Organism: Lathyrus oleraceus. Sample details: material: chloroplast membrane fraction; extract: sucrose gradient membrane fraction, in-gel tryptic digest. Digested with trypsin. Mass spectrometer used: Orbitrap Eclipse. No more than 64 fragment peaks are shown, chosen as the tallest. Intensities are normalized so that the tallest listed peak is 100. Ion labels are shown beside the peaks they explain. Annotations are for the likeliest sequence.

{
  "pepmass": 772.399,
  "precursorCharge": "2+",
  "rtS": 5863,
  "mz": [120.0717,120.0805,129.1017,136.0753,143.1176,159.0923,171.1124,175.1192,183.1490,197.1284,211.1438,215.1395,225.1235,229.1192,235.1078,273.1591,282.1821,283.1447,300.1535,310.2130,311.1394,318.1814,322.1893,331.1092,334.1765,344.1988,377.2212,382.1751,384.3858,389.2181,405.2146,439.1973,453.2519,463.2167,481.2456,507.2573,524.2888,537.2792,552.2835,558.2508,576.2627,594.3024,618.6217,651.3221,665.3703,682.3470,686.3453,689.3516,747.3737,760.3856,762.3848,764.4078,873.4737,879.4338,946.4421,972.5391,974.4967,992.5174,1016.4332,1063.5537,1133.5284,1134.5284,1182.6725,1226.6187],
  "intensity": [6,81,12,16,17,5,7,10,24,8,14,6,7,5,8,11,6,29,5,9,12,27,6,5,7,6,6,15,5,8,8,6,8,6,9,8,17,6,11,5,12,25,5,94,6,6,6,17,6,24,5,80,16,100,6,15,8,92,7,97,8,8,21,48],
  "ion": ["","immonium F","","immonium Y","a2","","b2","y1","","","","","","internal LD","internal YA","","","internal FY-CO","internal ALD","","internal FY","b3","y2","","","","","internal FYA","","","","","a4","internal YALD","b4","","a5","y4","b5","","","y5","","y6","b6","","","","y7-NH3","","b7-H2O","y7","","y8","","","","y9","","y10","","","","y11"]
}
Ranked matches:
- GLFYALDLGGTNFR 99%
Formula: C72H106N18O20
Theoretical neutral mass: 1542.7831 Da
Bond coverage: 11 of 13
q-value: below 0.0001
Observed mass: 1542.783 Da
Residues the ladder does not order: G1-L2, T11-N12